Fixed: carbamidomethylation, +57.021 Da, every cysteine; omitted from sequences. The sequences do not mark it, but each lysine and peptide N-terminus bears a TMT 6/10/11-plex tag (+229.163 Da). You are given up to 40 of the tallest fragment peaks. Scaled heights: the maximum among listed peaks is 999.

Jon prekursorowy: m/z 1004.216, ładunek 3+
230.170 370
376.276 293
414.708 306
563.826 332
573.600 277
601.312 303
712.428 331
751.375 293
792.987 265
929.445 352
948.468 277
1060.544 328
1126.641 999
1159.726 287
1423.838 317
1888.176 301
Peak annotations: 376.276 y1 +K, 1126.641 y8, 563.826 y8^2+, 1423.838 y11 +AIL, 712.428 y11^2+, 601.312 b4, 1060.544 b9, 929.445 b8-H2O, 230.170 cleaved tag
Shortlist: {"EGNASGTTLLDALDAILPPSRPTDK": "60%"}
Measured neutral mass: 3009.626 Da

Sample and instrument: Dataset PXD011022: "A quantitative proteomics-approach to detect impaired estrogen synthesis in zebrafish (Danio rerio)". The sample derives from Danio rerio. Sample details: material: liver; time: 21 days exposure. Proteins were proteolysed with trypsin. Instrument = Q Exactive.